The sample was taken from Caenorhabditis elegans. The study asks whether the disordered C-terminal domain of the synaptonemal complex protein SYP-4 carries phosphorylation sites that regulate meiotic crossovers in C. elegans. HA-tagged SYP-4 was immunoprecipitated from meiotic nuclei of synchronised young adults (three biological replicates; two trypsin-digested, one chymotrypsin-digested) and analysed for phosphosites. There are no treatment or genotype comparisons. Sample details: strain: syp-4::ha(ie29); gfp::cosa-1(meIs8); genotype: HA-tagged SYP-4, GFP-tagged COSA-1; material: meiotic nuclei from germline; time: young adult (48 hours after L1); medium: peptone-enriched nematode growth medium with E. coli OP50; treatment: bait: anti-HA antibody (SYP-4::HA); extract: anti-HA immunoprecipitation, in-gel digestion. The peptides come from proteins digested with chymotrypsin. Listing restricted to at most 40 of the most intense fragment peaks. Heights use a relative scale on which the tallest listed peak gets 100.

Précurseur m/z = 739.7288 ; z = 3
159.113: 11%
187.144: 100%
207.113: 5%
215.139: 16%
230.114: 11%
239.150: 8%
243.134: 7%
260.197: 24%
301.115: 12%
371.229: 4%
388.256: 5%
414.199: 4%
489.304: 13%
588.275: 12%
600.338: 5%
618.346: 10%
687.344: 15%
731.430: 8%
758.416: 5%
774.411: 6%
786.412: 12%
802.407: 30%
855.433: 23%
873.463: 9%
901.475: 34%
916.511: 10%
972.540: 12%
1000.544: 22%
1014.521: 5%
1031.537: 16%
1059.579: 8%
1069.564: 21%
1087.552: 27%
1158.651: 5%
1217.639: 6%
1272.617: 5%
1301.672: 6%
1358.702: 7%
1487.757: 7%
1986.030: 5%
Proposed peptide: TIGGTRSEVVSVDGQLETQKL
Confidence: 99%
Alternatives: none
PTMs: none | Molecular formula: C93H161N27O35 | Precursor mass error: -0.1 ppm | Cleavages seen: 12 of 20 | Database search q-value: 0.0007 | Precursor neutral mass: 2216.165 Da
Peak assignments: {"a2": 187.144, "b2": 215.139, "int(TQ)": 230.114, "int(LE)": 243.134, "y2": 260.197, "int(DGQ)": 301.115, "y3-17": 371.229, "y3": 388.256, "int(DGQL)": 414.199, "y4": 489.304, "y5-18": 600.338, "y5": 618.346, "y6": 731.430, "a8": 774.411, "b8": 802.407, "b9": 901.475, "y8": 916.511, "b10": 1000.544, "y9-17": 1014.521, "y9": 1031.537, "b11-18": 1069.564, "y11": 1217.639, "b13": 1301.672, "b14": 1358.702, "y19-17": 1986.030}